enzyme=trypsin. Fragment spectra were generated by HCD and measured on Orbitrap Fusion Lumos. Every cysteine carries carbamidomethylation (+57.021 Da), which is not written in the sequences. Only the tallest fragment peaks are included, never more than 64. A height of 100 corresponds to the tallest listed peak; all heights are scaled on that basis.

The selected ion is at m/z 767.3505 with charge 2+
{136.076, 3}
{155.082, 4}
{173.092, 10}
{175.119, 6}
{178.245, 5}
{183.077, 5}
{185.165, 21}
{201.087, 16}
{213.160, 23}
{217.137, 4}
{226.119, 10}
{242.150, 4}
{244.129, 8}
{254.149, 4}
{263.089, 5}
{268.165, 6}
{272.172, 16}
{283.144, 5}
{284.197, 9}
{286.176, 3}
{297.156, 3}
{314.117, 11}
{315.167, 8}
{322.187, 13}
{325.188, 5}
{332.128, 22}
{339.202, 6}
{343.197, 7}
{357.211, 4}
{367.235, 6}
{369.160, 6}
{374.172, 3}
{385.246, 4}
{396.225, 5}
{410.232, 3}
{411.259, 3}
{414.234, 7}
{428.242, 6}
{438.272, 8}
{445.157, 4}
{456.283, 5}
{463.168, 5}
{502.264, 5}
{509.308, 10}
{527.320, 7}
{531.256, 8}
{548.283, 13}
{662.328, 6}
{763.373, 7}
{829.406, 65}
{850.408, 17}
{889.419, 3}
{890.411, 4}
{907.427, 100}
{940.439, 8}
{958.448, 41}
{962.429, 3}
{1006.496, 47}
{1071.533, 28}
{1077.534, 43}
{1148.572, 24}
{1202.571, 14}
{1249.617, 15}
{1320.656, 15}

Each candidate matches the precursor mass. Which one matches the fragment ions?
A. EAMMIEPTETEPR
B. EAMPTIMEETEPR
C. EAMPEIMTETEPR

A, peptide EAMMIEPTETEPR.

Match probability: 99%
Ion assignments:
| m/z | ion |
|---|---|
| 173.09 | a2+ |
| 175.12 | y1+ |
| 183.08 | b2-H2O+ |
| 201.09 | b2+ |
| 272.17 | y2+ |
| 314.12 | b3-H2O+ |
| 332.13 | b3+ |
| 374.17 | internal MIE |
| 445.16 | b4-H2O+ |
| 463.17 | b4+ |
| 502.26 | y4+ |
| 829.41 | y7+ |
| 940.44 | y8-H2O+ |
| 958.45 | y8+ |
| 1071.53 | y9+ |
| 1202.57 | y10+ |